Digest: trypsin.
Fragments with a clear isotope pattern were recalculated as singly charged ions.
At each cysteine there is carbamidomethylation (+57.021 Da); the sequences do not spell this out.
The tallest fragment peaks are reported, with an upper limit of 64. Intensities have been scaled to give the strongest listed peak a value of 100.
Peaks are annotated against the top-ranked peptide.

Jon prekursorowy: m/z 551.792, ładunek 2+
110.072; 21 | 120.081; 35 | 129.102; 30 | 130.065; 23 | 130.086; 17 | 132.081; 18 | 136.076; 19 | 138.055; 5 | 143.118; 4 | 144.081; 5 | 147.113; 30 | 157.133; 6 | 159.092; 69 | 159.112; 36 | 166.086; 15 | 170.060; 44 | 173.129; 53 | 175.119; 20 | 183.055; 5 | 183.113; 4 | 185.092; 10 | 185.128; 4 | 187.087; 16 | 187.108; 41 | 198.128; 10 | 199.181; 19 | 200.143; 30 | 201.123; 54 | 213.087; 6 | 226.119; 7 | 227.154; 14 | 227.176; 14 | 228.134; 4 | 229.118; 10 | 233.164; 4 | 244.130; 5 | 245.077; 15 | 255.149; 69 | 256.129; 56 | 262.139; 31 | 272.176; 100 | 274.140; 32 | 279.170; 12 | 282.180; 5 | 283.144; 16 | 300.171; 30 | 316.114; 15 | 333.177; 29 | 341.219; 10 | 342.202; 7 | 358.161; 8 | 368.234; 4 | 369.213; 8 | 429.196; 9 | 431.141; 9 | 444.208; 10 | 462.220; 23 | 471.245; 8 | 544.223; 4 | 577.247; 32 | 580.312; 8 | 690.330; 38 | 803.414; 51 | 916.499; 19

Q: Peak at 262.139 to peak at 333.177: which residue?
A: The gap comes to 71.038. The residue that fits is alanine (A), residue mass 71.037.

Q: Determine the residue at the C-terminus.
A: Lysine [K].

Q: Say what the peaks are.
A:
272.176,a2
159.092,immonium W
803.414,y7
690.330,y6
577.247,y5
262.139,y2
129.102,y1-H2O
300.171,b2
147.113,y1
333.177,y3
462.220,y4
916.499,y8
130.086,y1-NH3
316.114,internal DEA
444.208,y4-H2O
431.141,internal DEAD
429.196,internal IDEA
358.161,internal IDE
471.245,internal IIDE
342.202,internal IID
244.130,y2-H2O

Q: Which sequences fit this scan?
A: WLIIDEADK [almost certain, 99%]

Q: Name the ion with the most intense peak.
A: Peak m/z 272.176 -> a2: the first 2 residues (WL), charge 1+, minus CO.

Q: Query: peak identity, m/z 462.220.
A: Peak m/z 462.220 -> y4: the last 4 residues (EADK), charge 1+.

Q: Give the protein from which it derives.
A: Probable ATP-dependent RNA helicase DDX52 (LOC118269056, A0A9R0D4D0, Spodoptera frugiperda), residues 287 to 295; the same sequence is also encoded elsewhere (other genes: 1).